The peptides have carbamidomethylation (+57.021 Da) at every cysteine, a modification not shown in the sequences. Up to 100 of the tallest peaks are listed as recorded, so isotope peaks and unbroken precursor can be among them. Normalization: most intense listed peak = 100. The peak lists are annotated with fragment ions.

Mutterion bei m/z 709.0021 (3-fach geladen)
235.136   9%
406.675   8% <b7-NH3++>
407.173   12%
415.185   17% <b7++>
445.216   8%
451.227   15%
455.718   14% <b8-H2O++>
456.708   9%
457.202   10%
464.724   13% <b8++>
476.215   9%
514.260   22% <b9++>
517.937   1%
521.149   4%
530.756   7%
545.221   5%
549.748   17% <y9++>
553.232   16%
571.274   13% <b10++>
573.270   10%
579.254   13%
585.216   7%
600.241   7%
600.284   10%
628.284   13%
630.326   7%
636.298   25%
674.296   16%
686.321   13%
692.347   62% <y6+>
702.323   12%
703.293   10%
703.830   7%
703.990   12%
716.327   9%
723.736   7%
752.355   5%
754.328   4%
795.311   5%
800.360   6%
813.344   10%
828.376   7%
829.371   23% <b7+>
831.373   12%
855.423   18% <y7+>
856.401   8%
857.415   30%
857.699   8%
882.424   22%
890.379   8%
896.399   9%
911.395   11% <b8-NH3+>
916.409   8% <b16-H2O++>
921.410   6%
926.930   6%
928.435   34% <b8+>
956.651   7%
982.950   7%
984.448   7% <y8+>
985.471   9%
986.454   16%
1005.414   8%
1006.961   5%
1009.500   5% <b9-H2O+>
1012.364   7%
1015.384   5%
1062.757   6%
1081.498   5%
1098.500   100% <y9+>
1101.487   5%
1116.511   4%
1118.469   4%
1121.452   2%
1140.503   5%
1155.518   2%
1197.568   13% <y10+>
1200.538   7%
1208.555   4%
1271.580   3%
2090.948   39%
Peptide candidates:
1. QVKDN[+0.9840]ENVVNEYSSELEK [35%]
2. QVKDNEN[+0.9840]VVNEYSSELEK [35%]
3. Q[+0.9840]VKDNENVVNEYSSELEK [15%]
Too few site-determining ions to place the modification firmly.
Protein match: Fibrinogen beta chain (FGB, P02675) | Protein positions: 161-178 | Protein's organism: Homo sapiens

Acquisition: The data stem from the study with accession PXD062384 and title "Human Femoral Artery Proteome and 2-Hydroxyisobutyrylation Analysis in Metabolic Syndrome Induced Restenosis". Sampled organism(s): Homo sapiens. Peptides were produced with trypsin as the protease. These spectra were measured on timsTOF Pro. Processing: isotope clusters collapsed and converted to charge 1; other peaks left as measured.